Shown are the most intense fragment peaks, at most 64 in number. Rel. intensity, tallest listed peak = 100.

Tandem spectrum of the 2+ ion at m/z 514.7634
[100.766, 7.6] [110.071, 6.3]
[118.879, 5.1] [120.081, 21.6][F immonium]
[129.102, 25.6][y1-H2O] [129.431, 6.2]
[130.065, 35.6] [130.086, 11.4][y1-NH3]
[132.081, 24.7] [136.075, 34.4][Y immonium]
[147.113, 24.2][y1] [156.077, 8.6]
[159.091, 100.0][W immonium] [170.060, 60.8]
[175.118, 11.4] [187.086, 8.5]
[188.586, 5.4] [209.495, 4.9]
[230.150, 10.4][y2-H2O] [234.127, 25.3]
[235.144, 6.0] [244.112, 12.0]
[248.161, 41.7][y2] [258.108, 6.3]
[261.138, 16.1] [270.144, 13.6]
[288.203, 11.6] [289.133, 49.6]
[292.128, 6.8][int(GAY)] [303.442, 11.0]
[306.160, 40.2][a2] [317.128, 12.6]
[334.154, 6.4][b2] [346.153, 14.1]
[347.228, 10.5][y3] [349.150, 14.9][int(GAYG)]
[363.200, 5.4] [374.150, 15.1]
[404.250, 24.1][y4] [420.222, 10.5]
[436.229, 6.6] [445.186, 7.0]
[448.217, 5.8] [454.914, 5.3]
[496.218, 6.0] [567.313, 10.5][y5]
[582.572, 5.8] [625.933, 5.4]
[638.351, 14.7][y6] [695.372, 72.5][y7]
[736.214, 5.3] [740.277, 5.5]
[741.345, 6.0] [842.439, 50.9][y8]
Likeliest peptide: WFGAYGVTK, 99%
PTMs: none
Mass error: -0.5 ppm
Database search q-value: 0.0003
Protein: Probable short-chain type dehydrogenase/reductase (Rv3485c, O06348)
Protein positions: 192-200
Species: Mycobacterium tuberculosis
Measured neutral mass: 1027.512 Da
Order not fixed by the main ion series: none

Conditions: Organisms in this study: Homo sapiens and Mycobacterium tuberculosis H37Rv. Proof-of-concept study testing whether pulmonary tuberculosis can be diagnosed from exhaled breath condensate (EBC) by detecting Mycobacterium tuberculosis lipids, lipoarabinomannan and proteins. Label-free proteomics compared individual EBCs from smear-positive adult TB patients and culture- or smear-positive children with healthy adults, healthy children and adults with bacterial pneumonia, and followed some children during anti-TB treatment. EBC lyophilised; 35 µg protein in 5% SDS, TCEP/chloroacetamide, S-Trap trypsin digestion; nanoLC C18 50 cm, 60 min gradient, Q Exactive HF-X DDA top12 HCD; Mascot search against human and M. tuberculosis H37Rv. The sample: material: exhaled breath condensate; extract: total protein, trypsin digest. Digestion of the proteins employed trypsin. Instrument | Q Exactive HF-X.